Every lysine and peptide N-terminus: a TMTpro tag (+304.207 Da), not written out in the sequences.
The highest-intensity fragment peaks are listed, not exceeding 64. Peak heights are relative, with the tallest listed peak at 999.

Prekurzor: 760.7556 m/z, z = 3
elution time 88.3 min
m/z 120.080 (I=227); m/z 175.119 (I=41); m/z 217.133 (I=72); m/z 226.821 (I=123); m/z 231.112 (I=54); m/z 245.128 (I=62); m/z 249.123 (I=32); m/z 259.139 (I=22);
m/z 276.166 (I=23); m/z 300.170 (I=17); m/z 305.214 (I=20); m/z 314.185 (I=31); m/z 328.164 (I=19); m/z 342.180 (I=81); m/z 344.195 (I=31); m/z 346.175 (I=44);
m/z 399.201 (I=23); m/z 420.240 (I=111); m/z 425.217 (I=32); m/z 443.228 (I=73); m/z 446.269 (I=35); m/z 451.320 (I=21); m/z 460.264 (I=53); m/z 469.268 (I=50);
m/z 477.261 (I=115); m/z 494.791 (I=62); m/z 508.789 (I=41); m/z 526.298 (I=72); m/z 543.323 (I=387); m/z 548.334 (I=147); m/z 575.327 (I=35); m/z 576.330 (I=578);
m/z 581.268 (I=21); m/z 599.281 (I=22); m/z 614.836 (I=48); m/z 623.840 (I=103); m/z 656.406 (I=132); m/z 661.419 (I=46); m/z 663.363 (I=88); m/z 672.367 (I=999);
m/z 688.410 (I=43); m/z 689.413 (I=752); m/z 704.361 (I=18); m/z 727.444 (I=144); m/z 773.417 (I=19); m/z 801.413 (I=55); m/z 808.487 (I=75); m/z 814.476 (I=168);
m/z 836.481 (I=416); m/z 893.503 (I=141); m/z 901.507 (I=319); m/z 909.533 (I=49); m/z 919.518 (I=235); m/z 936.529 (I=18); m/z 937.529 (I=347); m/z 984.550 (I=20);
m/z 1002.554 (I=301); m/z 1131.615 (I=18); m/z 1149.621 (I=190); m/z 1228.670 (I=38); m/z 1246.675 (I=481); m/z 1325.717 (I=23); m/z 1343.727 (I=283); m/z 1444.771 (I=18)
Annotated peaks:
mz,ion
175.119,y1 +R
276.166,y2 +T
446.269,y4 +GI
543.323,y5 +P
656.406,y6 +L
727.444,y7 +A
814.476,y8 +S
901.507,y9 +S
1002.554,y10 +T
1149.621,y11 +F
1246.675,y12 +P
623.840,y12(2+)
1343.727,y13 +P
672.367,y13(2+)
1444.771,y14 +T
420.240,b1 +D
477.261,b2 +G
576.330,b3 +V
689.413,b4 +L
836.481,b5 +F
937.529,b6 +T
259.139,y2-17
526.298,y5-17
984.550,y10-18
1228.670,y12-18
614.836,y12-18(2+)
1325.717,y13-18
663.363,y13-18(2+)
893.503,y17-18(2+)
919.518,b6-18
548.334,a3
661.419,a4
808.487,a5
909.533,a6
217.133,int. PF-28
231.112,int. FT-18
245.128,int. PF
249.123,int. FT
328.164,int. FTP-18
342.180,int. PPF
346.175,int. FTP
443.228,int. FTPP
120.080,F immonium
305.214,tag ion
Top candidate: DGVLFTPPFTSSALPGITR [0.99]
Modified residues: only the fixed ones
Molecular formula: C99[13C]7H167N23[15N]2O30
Precursor error: -1.6 ppm
Bonds covered: 17 of 18
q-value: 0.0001
Neutral mass: 2279.245 Da
Order not shown by the fragments: G16-I17

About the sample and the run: Digestion: trypsin. The mass spectrometer was Orbitrap Fusion Lumos.